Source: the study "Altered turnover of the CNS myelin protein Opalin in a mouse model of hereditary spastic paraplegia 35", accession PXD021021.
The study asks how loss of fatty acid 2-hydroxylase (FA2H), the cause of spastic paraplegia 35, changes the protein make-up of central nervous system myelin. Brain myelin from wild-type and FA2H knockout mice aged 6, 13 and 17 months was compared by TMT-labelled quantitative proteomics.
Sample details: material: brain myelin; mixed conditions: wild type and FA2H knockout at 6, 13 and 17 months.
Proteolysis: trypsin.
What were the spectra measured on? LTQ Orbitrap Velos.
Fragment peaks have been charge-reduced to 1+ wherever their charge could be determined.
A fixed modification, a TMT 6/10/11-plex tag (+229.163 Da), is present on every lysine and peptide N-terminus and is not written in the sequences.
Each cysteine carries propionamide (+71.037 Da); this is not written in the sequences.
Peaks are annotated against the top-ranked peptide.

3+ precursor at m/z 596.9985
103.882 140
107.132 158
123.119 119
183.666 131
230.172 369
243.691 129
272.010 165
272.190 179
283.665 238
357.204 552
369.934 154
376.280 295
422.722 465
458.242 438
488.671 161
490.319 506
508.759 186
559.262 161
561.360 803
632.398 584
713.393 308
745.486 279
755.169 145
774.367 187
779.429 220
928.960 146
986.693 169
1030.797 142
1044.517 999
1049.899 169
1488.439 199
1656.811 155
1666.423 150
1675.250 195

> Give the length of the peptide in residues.
12 residues.

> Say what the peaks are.
intact tag at 230.172 | b3^2 at 283.665 | b4^2 at 357.204 | y1 at 376.280 | b5^2 at 422.722 | b6^2 at 458.242 | y2 at 490.319 | y3 at 561.360 | y4 at 632.398 | b4 at 713.393 | y5 at 745.486 | b7 at 1044.517

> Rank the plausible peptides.
HQAFMAELAANK
Posterior probability: 0.99

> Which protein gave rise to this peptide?
Spectrin beta chain (Sptbn2, Q68FG2), residues 1319 to 1330.

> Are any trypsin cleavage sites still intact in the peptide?
Zero missed sites.

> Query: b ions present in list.
b3, b4, b5, b6 and b7.

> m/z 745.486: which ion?
For m/z 745.486, the assignment is y5: the last 5 residues (LAANK), charge 1+.